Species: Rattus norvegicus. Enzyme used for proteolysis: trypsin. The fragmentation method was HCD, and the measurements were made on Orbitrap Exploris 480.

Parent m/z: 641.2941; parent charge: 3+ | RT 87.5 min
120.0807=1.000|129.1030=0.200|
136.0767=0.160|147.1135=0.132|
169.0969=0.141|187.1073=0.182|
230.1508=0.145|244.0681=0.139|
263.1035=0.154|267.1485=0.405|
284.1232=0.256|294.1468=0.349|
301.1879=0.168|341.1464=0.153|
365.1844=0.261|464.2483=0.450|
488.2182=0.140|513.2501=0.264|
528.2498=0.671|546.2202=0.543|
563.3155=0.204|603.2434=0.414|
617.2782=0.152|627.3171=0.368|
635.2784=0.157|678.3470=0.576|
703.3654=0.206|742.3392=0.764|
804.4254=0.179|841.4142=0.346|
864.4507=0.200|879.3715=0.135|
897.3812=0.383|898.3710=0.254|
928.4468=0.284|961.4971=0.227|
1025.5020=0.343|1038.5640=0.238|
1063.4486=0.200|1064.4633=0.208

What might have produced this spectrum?
FFGPGEFDPSVDVYAM[Oxidation]K [very strong]

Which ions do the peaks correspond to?
mz,ion
120.0807,imm(F)
129.1030,y1-H2O
136.0767,imm(Y)
147.1135,y1
169.0969,int. SV-H2O
187.1073,int. SV
230.1508,y2-CH4SO
263.1035,int. FD
267.1485,a2
284.1232,int. PGE
294.1468,y2
301.1879,y3-CH4SO
341.1464,int. GPGE
365.1844,y3
464.2483,y4-CH4SO
513.2501,y9²⁺
528.2498,y4
546.2202,int. PGEFD
563.3155,y5-CH4SO
617.2782,b6-H2O
627.3171,y5
635.2784,b6
678.3470,y6-CH4SO
742.3392,y6
841.4142,y7
864.4507,y8-CH4SO
879.3715,b8-H2O
897.3812,b8
928.4468,y8
961.4971,y9-CH4SO
1025.5020,y9
1063.4486,b10-H2O

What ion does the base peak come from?
That's imm(F) at m/z 120.0807, in other words the immonium ion of phenylalanine.

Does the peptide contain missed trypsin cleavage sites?
No, none.

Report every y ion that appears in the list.
y1, y2, y3, y4, y5, y6, y7, y8 and y9.

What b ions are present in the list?
b6 and b8.